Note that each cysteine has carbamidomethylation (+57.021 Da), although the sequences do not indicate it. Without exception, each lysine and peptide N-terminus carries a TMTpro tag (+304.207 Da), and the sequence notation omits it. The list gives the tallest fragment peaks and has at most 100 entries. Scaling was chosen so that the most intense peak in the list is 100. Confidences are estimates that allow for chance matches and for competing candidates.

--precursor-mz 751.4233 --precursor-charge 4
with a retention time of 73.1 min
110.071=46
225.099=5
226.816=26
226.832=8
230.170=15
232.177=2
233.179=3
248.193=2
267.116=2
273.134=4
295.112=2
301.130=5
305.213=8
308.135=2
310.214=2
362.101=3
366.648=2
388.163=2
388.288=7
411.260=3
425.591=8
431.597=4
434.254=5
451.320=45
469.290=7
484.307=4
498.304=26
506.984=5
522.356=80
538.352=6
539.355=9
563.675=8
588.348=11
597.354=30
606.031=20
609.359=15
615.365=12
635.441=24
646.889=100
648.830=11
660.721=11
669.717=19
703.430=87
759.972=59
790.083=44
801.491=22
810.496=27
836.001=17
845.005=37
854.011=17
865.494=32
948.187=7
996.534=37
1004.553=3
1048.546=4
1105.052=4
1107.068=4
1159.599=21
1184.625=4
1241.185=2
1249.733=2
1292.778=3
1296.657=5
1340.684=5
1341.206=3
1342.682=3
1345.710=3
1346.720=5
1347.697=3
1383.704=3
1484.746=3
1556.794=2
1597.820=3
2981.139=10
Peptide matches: {"EKEPTVILTSHYMDDIAK": "99%"}
Modifications: only the fixed ones; Molecular formula: C116[13C]21H223N25[15N]6O40S; Matched intensity: 77%; Bonds covered: 14 of 17; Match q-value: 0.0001; Observed mass: 3001.664 Da
Explained peaks:
110.071: Imm-H
225.099: internal-SH
267.116: internal-YM-28
273.134: internal-HY-28
295.112: internal-YM
301.130: internal-HY
305.213: cleaved tag
362.101: internal-MDD
388.163: internal-SHY
411.260: internal-PTVI
434.254: b1
451.320: y1
498.304: b3^2
522.356: y2
588.348: b5-18^2
597.354: b5^2
615.365: b11^3
635.441: y3
646.889: b6^2
648.830: y8^2
669.717: b12^3
703.430: b7^2
759.972: b8^2
790.083: b15^3
801.491: b9-18^2
810.496: b9^2
845.005: b10-18^2
854.011: b10^2
865.494: y5
996.534: y6
1159.599: y7
1184.625: b15^2
1292.778: b6
1296.657: y8
1484.746: y10
1597.820: y11

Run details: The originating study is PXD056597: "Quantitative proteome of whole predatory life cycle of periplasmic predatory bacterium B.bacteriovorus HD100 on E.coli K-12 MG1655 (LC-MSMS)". Sample origin: Bdellovibrio bacteriovorus HD100. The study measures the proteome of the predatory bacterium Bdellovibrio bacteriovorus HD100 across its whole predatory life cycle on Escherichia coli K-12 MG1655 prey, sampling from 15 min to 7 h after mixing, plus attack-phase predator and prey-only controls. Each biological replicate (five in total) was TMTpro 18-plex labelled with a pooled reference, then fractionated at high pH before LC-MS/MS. Conditions of this sample: strain: HD100 and K-12 MG1655; material: cell pellet; genotype: wild type; medium: Ca/HEPES buffer. Digestion protease: trypsin. Mass spectrometer used: Orbitrap Fusion Lumos.